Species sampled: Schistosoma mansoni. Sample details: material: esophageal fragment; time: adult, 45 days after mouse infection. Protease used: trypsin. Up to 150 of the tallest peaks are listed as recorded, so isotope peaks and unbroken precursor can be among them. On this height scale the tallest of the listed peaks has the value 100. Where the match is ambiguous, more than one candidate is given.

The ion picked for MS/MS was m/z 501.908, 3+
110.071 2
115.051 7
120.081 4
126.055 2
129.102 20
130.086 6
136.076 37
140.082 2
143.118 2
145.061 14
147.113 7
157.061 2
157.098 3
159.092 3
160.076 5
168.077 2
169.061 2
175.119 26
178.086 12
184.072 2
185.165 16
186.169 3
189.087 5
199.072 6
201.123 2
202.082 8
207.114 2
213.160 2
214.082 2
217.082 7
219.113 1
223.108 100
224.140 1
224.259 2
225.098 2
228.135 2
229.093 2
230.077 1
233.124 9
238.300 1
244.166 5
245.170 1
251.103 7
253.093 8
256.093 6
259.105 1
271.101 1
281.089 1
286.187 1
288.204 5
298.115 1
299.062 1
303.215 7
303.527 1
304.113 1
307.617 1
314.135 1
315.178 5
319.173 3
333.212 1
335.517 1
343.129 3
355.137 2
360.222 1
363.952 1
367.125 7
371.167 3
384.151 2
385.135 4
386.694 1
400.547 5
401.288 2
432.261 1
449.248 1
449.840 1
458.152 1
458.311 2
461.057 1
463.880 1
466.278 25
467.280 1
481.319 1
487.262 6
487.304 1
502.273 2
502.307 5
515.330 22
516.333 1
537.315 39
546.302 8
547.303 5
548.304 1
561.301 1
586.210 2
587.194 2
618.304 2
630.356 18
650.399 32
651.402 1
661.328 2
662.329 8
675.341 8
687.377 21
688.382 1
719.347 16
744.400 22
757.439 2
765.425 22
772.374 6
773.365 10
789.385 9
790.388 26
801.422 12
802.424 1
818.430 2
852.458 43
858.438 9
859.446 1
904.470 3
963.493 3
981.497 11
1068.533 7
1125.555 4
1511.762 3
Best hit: SYQGSESDLAYKR
Assignment confidence: confident, 99%
PTMs: none
Monoisotopic mass: 1502.7001 Da
Matched intensity: 47%
Backbone bonds with an ion: 11 of 12
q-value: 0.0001
Neutral mass: 1502.702 Da
Peak identities: a2 = 223.108; y7 = 852.458; y4 = 537.315; imm Y = 136.076; y5 = 650.399; y1 = 175.119; y3 = 466.278; y6 = 765.425; internal GS = 145.061; y8 = 981.497; internal SE = 217.082; b2 = 251.103; y9 = 1068.533; y2 = 303.215; internal SE-H2O = 199.072; internal SE-CO = 189.087; y10 = 1125.555; y8-H2O = 963.493; y11-H2O 2+ = 618.304; y3-NH3 = 449.248; y2-NH3 = 286.187; internal SES = 304.113; y3 isotope = 467.280; y5 isotope = 651.402